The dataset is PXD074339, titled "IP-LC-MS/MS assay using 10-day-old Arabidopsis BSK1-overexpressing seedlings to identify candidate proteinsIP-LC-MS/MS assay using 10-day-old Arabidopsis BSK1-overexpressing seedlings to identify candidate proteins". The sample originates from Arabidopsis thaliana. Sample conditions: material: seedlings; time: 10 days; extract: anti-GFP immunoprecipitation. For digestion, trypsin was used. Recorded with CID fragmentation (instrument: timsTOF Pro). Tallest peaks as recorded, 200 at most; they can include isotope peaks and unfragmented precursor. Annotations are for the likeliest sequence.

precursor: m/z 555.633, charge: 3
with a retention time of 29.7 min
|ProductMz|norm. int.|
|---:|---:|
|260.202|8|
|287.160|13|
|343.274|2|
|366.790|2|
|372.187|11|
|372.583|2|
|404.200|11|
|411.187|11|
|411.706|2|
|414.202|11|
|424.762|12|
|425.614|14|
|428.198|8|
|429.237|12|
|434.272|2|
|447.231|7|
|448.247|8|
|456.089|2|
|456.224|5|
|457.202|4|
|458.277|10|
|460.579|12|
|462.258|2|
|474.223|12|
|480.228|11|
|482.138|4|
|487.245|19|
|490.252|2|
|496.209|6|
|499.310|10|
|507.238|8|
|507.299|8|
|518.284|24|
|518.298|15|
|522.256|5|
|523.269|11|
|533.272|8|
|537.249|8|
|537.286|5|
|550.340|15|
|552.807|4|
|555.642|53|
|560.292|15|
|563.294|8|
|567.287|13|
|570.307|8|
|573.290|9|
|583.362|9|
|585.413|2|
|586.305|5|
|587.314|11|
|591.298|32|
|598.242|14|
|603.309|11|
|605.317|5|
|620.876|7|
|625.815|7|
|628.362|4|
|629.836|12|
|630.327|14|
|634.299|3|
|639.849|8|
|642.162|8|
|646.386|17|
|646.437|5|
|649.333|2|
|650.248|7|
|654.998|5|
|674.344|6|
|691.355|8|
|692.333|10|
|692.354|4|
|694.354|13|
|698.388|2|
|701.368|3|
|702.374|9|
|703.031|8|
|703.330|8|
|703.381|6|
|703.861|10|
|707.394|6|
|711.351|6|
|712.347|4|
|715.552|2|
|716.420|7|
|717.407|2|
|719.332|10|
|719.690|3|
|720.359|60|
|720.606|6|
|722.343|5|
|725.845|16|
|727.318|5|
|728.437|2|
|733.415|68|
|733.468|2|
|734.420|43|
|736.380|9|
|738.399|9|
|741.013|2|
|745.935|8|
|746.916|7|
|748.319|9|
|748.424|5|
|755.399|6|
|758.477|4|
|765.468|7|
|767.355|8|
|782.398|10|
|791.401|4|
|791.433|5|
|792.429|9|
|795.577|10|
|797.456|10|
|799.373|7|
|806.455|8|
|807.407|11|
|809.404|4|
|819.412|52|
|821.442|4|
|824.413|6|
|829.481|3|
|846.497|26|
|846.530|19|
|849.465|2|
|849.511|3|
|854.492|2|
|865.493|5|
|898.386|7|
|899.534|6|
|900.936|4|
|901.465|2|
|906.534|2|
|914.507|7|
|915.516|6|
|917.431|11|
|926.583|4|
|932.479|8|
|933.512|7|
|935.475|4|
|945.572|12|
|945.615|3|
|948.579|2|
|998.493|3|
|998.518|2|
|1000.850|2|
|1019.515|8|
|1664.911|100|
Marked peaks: {"260.202": "y2", "429.237": "EVLS internal", "462.258": "b4", "474.223": "SKEE internal", "518.284": "y4", "555.642": "p+++", "573.290": "b5-H2O", "591.298": "b5", "628.362": "y5-H2O", "629.836": "b11-H2O++", "630.327": "b11-NH3++", "646.386": "y5", "694.354": "b12-H2O++", "733.415": "y6", "734.420": "y6 13C", "819.412": "b7", "829.481": "y7-NH3", "846.497": "y7", "932.479": "b8", "945.572": "y8", "1019.515": "b9", "1664.911": "p"}
Putative peptide: GFRTEEVLSKEELK (prob. 99%)
Molecular formula: C73H121N19O25 | Explained intensity: 37% | Bond coverage: 8 of 13 | Residues the ladder does not order: G1-T4, L13-K14